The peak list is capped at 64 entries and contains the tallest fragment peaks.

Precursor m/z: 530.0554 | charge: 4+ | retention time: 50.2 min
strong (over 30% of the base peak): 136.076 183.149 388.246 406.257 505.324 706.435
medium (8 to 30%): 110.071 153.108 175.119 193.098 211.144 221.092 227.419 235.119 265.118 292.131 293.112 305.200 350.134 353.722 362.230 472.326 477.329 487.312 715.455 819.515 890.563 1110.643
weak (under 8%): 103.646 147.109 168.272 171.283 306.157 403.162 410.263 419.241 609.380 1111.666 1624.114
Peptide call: [+304.2054]-TVPIYEGYALPHAILR
Confidence in the match: 0.99
Chemical formula: C93[13C]7H157N24[15N]O25
Calculated mass: 2116.1988 Da
Error: -3.0 ppm
Matched intensity: 82%
Measured neutral mass: 2116.192 Da
Specificity: one end was not made by the enzyme
Peak annotations:
- 110.071: immonium H
- 136.076: immonium Y
- 175.119: y1
- 183.149: int PI-CO
- 193.098: int GY-CO
- 211.144: int PI
- 221.092: int GY
- 235.119: int PH
- 265.118: int YE-CO
- 292.131: int GYA
- 293.112: int YE
- 305.200: y5²⁺
- 306.157: int PHA
- 350.134: int YEG
- 353.722: y6²⁺
- 406.257: b1
- 410.263: y7²⁺
- 419.241: int ALPH
- 472.326: y4
- 477.329: a2
- 487.312: b2-H2O
- 505.324: b2
- 609.380: y5
- 706.435: y6
- 715.455: b4
- 819.515: y7
- 890.563: y8
- 1110.643: y10

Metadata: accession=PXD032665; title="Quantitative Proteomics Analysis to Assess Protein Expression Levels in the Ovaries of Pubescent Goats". The sample was sourced from Capra hircus. Conditions of this sample: strain: Anhui white goat; material: ovary; itraq mix: prepubertal and pubertal ovaries. Protease used: trypsin. Acquisition instrument: Q Exactive HF.